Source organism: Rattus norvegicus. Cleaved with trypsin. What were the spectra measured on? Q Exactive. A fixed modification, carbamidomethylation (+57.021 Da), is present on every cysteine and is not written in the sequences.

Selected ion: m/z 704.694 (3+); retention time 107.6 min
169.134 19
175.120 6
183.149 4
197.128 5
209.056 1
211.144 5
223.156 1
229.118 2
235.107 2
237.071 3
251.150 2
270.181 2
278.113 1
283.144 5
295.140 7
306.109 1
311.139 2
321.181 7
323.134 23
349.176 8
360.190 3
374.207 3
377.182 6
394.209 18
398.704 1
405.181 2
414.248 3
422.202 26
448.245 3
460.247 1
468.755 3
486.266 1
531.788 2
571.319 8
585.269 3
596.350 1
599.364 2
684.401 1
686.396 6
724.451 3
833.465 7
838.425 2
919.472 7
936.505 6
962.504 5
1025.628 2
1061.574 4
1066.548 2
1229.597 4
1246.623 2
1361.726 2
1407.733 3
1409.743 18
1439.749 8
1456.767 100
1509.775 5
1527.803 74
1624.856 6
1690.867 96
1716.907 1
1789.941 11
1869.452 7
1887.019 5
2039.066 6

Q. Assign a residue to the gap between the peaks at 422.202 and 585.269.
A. The observed gap, 163.067, agrees with the residue mass of tyrosine (Y), 163.063.

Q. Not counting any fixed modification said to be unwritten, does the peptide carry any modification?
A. Yes, it is modified: cyclisation to pyroglutamate on the N-terminus.

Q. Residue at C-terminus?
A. Arginine [R].

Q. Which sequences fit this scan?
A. [Gln->pyro-Glu]-QNPVYAPLYFPEELHRR, 99%

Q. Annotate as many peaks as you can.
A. 175.12: y1, 936.51: y7, 468.76: y7^2, 1246.62: y9, 1456.77: y11, 1527.80: y12, 1690.87: y13, 1789.94: y14, 1887.02: y15, 323.13: b3, 422.20: b4, 585.27: b5, 919.47: y7-NH3, 460.25: y7-NH3^2, 1066.55: y8-NH3, 1229.60: y9-NH3, 1439.75: y11-NH3, 1509.78: y12-H2O, 209.06: b2-NH3, 306.11: b3-NH3, 405.18: b4-NH3, 295.14: a3, 394.21: a4, 169.13: int PV-CO, 183.15: int PL-CO, 197.13: int PV, 211.14: int PL, 223.16: int LH-CO, 235.11: int YA, 251.15: int LH, 283.14: int YF-CO, 311.14: int YF, 360.19: int PVY, 374.21: int PLY

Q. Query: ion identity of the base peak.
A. That's y11 at m/z 1456.767, in other words the last 11 residues (PLYFPEELHRR), charge 1+.

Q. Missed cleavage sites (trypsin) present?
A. Count: 1. Location: after R16.

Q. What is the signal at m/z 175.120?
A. m/z 175.120 represents y1, namely the last residue (R), charge 1+.